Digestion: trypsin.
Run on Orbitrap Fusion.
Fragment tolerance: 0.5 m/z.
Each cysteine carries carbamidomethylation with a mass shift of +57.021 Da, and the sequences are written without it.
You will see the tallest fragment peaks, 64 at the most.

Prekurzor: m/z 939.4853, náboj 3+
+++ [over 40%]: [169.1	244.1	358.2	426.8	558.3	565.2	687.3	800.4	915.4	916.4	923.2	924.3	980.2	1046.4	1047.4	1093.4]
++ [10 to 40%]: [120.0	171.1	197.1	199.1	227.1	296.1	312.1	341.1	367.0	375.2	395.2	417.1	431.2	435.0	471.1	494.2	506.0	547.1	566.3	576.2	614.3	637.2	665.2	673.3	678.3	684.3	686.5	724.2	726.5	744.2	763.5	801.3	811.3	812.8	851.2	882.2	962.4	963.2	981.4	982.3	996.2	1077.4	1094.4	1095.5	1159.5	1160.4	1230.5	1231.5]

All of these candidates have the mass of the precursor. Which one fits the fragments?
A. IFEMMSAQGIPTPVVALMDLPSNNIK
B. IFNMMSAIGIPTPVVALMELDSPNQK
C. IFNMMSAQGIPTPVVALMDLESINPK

Candidate C. Matched fragment ions of the b and y series: 0 for A, 8 for B and 19 for C.

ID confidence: 99%
Annotated peaks:
120.0: imm(F)
244.1: y2
341.1: y3-17
358.2: y3
375.2: b3
471.1: y4
506.0: b4
558.3: y5
637.2: b5
665.2: y12^2
687.3: y6
724.2: b6
744.2: b14^2
763.5: y14^2
800.4: y7
801.3: y7 13C
915.4: y8
916.4: y8 13C
923.2: b8
962.4: b9-18
963.2: b9-17
980.2: b9
981.4: b9 13C
1046.4: y9
1047.4: y9 13C
1093.4: b10
1094.4: b10 13C
1159.5: y10
1160.4: y10 13C
1230.5: y11
1231.5: y11 13C